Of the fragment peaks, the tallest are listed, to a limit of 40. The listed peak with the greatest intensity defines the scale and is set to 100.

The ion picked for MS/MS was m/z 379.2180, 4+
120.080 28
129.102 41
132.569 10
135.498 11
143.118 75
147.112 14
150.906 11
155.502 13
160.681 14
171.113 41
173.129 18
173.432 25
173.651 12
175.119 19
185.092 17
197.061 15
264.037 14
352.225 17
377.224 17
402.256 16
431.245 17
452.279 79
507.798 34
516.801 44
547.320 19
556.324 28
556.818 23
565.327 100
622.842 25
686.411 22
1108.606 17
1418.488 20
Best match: VAVDPETVFKRPR - confident, 99%
Explained intensity: 64% | Precursor neutral mass: 1512.843 Da | Residues the ladder does not order: V1-A2, T7-V8, F9-P12
Ions assigned:
* 175.12 = y1 +R
* 352.23 = y5(2+)
* 452.28 = y7(2+) +TV
* 516.80 = y8(2+) +E
* 565.33 = y9(2+) +P
* 377.22 = y9(3+)
* 622.84 = y10(2+) +D
* 171.11 = b2 +VA
* 686.41 = y5-NH3
* 507.80 = y8-H2O(2+)
* 556.32 = y9-H2O(2+)
* 556.82 = y9-NH3(2+)
* 143.12 = a2
* 120.08 = F immonium

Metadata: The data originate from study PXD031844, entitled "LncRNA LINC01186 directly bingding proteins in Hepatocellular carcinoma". Species sampled: Homo sapiens. The study asks which proteins bind the long noncoding RNA LINC01186 (SALIS), which promotes hepatocellular carcinoma. In vitro-transcribed full-length LINC01186 RNA and a control EGFP RNA were used to pull down proteins from HepG2 cell lysate, and the bound proteins were identified by LC-MS/MS. Sample conditions: strain: HepG2; material: cell lysate; extract: RNA pulldown, in-gel tryptic digest. The proteins underwent trypsin digestion. Data were collected with HCD fragmentation on Orbitrap Fusion.